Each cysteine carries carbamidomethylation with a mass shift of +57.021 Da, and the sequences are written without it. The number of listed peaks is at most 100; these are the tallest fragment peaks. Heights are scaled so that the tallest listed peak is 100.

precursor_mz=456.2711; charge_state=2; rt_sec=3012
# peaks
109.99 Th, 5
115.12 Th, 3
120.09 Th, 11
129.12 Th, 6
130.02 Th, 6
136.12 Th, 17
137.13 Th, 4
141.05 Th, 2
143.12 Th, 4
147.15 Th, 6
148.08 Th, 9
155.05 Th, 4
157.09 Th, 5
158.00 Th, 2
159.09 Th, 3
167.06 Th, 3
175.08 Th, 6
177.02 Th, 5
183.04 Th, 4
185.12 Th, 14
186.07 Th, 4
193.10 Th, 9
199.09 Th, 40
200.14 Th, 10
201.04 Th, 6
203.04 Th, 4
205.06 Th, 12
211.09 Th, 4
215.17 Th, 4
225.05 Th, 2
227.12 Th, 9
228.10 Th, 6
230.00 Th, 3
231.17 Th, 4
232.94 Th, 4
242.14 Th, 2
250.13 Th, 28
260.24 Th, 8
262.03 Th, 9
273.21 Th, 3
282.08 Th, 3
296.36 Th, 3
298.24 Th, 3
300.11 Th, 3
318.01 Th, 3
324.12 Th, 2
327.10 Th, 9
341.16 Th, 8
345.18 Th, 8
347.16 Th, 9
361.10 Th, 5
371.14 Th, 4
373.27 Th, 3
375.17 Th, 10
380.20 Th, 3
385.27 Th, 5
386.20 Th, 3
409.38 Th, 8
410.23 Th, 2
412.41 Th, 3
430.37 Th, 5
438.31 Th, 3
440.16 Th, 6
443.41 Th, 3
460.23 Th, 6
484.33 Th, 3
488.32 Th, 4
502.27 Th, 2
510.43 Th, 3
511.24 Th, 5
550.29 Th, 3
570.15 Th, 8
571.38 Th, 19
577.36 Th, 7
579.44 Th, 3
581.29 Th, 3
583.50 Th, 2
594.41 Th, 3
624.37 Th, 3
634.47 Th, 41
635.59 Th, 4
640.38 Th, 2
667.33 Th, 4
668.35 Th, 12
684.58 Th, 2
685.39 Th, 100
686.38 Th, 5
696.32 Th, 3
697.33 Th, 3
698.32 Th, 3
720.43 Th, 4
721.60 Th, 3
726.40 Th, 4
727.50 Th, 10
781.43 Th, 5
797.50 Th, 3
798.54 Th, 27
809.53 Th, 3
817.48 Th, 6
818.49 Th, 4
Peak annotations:
* 685.39 = y5
* 199.09 = a2
* 798.54 = y6
* 571.38 = y4
* 185.12 = y1
* 668.35 = y5-NH3
* 727.50 = b6
* 227.12 = b2
* 327.10 = y2-H2O
* 345.18 = y2
* 341.16 = b3
* 781.43 = y6-NH3
* 686.38 = y5 M+1
* 324.12 = b3-NH3
Top candidate: LLNLLCR(+10)
Probability: 95%
Other contenders: none
Calculated monoisotopic mass: 910.5298 Da
Share of listed intensity explained: 37%
Cleavages seen: 5 of 6
From protein: Protein AAR2 homolog (AAR2, Q9Y312)
Location: 277-283
Neutral mass: 910.528 Da
Order taken from the database: none

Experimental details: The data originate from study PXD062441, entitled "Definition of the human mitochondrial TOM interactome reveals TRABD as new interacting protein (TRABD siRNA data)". Sample origin: Homo sapiens. Proteolytic enzyme: trypsin. Instrument = Orbitrap Ascend; fragmentation = HCD. The fragment scans are low resolution (about ±0.5 m/z).